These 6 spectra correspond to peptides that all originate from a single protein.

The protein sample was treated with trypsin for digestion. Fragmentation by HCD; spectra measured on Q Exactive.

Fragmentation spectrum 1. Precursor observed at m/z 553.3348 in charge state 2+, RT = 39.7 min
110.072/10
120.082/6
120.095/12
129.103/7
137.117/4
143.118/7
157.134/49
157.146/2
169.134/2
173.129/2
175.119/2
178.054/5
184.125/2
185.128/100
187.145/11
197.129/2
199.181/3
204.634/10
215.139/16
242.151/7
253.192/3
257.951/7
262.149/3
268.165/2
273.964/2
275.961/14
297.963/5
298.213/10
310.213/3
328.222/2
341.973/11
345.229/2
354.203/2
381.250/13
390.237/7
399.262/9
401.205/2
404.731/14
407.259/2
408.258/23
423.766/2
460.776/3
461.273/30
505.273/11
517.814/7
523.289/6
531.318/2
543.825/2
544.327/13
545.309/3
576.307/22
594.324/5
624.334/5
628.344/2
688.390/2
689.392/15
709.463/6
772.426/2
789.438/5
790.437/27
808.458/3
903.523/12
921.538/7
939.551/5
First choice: ALLTLADGR[Label:13C(6)15N(4)]R[Label:13C(6)15N(4)] (confidence 99%)
Fragment assignments: b2 = 185.128, a2 = 157.134, b9++ = 461.273, y7-H2O = 790.437, y3 = 408.258, y5-H2O = 576.307, int LT = 215.139, y6-H2O = 689.392, y7++ = 404.731, b4-H2O = 381.250, p-H2O++ = 544.327, b9-H2O = 903.523, int LT-CO = 187.145, y4-H2O = 505.273, b3 = 298.213, b4 = 399.262, y9++ = 517.814, b9 = 921.538, y4 = 523.289, y5 = 594.324, int LLT-H2O = 310.213, y7 = 808.458, int LT-H2O = 197.129, int TLAD = 401.205, int LLT = 328.222, y6++ = 354.203

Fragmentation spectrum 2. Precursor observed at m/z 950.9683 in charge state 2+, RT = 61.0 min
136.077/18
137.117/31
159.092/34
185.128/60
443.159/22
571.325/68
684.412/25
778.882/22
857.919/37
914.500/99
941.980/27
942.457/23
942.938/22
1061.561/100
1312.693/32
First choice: WGTDEDK[Label:13C(6)15N(2)]FTEILC[Carbamidomethyl]LR[Label:13C(6)15N(4)] (confidence 99%)
Fragment assignments: y8 = 1061.561, y7 = 914.500, y4 = 571.325, y1 = 185.128, y14++ = 857.919, Imm-W = 159.092, y10 = 1312.693, y5 = 684.412, p-NH3++ = 942.457, y12++ = 778.882

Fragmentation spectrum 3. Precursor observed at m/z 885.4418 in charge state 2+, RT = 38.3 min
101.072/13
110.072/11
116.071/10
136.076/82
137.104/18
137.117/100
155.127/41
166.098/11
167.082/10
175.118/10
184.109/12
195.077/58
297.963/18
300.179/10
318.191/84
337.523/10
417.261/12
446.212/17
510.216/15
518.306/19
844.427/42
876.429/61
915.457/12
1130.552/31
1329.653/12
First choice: QM[Oxidation]K[Label:13C(6)15N(2)]DISQAYYTVYK[Label:13C(6)15N(2)] (confidence 99%)
Fragment assignments: y1-H2O = 137.117, y2 = 318.191, Imm-Y = 136.076, p-H2O++ = 876.429, y6 = 844.427, y1 = 155.127, y9 = 1130.552, y4 = 518.306, b4-NH3 = 510.216, a1 = 101.072, y7 = 915.457, y3 = 417.261, y2-H2O = 300.179

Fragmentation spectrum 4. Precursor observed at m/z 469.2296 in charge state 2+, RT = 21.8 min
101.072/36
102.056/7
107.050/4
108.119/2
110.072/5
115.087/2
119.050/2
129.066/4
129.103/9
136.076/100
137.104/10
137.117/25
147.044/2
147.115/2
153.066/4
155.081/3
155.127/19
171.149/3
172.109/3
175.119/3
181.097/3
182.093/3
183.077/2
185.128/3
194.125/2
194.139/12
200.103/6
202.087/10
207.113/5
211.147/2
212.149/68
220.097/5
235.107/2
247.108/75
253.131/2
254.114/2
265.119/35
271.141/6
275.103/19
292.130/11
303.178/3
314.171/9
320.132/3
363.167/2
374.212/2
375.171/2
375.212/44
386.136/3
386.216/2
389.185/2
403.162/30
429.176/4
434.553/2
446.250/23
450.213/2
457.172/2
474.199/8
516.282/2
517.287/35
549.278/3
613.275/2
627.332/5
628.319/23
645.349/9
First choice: EYQAAYGK[Label:13C(6)15N(2)] (confidence 99%)
Fragment assignments: Imm-Y = 136.076, y2 = 212.149, y3 = 375.212, Imm-Q = 101.072, a2 = 265.119, y5 = 517.287, b3-H2O = 403.162, y1-H2O = 137.117, y6-NH3 = 628.319, y4 = 446.250, y1 = 155.127, b2-H2O = 275.103, y2-H2O = 194.139, int YQ = 292.130, y6 = 645.349, b4-H2O = 474.199, a1 = 102.056, int QA = 200.103, int QAA = 271.141, int AY-CO = 207.113, int QA-CO = 172.109, int YQA = 363.167, int AY = 235.107

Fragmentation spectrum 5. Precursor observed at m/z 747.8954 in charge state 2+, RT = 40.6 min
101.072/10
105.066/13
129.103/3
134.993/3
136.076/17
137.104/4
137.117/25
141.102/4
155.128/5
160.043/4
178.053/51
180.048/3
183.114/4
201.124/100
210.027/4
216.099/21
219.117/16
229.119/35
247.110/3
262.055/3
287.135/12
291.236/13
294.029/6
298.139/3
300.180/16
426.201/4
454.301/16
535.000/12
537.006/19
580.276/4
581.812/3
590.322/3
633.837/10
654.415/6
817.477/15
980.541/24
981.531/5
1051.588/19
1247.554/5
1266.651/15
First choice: DISQAYYTVYK[Label:13C(6)15N(2)]K[Label:13C(6)15N(2)] (confidence 99%)
Fragment assignments: a2 = 201.124, b2 = 229.119, y1-H2O = 137.117, y7 = 980.541, int SQ = 216.099, y8 = 1051.588, Imm-Y = 136.076, y3 = 454.301, int YK[Label:13C(6)15N(2)] = 300.180, y10 = 1266.651, y6 = 817.477, y2 = 291.236, int SQA = 287.135, Imm-Q = 101.072, y10++ = 633.837, y5 = 654.415, y1 = 155.128, b4-H2O = 426.201, b3-H2O = 298.139, y9++ = 590.322, y9-NH3++ = 581.812

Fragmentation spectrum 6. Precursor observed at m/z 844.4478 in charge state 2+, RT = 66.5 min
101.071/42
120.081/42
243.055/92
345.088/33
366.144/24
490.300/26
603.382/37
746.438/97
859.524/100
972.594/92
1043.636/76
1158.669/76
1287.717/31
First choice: GAGTNEDALIE[Methyl]ILTTR (confidence 90%)
Fragment assignments: y7 = 859.524, y6 = 746.438, y8 = 972.594, y9 = 1043.636, y10 = 1158.669, a2 = 101.071, y5 = 603.382, y11 = 1287.717, y4 = 490.300

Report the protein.
Annexin A3 (ANXA3, P12429, Homo sapiens).

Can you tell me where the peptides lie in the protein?
EYQAAYGK (59-66), GAGTNEDALIEILTTR (105-120), QMKDISQAYYTVYK (124-137), DISQAYYTVYKK (127-138), ALLTLADGRR (155-164), WGTDEDKFTEILCLR (190-204).

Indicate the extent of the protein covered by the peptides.
The sequence coverage is 64 of 323 residues, equal to 20%.